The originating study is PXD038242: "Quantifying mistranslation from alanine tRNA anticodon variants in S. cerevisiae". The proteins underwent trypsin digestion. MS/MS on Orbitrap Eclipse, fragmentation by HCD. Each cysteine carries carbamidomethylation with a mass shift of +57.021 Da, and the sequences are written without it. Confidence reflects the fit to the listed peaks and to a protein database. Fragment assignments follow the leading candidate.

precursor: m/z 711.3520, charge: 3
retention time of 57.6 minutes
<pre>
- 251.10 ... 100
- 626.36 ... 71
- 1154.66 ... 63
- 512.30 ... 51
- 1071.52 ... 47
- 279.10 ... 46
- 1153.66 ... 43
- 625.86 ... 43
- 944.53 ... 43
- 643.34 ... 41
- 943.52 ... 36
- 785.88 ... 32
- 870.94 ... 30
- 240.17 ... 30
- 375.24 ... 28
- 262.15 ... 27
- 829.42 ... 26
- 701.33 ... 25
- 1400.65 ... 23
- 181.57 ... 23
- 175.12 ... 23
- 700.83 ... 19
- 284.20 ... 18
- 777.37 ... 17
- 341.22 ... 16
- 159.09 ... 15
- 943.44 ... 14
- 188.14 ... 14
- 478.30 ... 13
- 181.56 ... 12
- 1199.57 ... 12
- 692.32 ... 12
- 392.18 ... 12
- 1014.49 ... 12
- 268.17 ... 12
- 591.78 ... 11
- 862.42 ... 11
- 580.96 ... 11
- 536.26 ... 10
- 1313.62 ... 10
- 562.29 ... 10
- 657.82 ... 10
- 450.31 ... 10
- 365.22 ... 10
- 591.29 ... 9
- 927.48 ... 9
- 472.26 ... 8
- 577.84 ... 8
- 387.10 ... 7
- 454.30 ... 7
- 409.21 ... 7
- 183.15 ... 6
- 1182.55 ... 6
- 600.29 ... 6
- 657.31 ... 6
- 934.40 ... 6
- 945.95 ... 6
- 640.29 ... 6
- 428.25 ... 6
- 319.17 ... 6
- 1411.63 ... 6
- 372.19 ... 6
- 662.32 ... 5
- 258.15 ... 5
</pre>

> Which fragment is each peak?
y1 (175.12); y2 (262.15); y3 (375.24); y4 (512.30); y5 (643.34); y6 (829.42); y8 (1014.49); y9 (1071.52); y9(2+) (536.26); y10 (1199.57); y10(2+) (600.29); y11 (1313.62); y11(2+) (657.31); y12 (1400.65); y12(2+) (700.83); y13(2+) (785.88); y14(2+) (870.94); y14(3+) (580.96); y15(2+) (927.48); b2 (279.10); b3 (392.18); b4 (562.29); y10-NH3 (1182.55); y10-H2O(2+) (591.29); y10-NH3(2+) (591.78); y12-NH3(2+) (692.32); y13-NH3(2+) (777.37); y14-NH3(2+) (862.42); a2 (251.10); internal K(ac)S (258.15); internal LK(ac) (284.20); internal K(ac)K(ac) (341.22); internal K(ac)SN (372.19); internal K(ac)K(ac)S (428.25); internal LK(ac)K(ac) (454.30); Imm-W (159.09); y12(2+) isotope (701.33)

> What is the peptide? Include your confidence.
DYLK(ac)K(ac)SNQGANWMHLSR
Confidence: probable
Could also be: -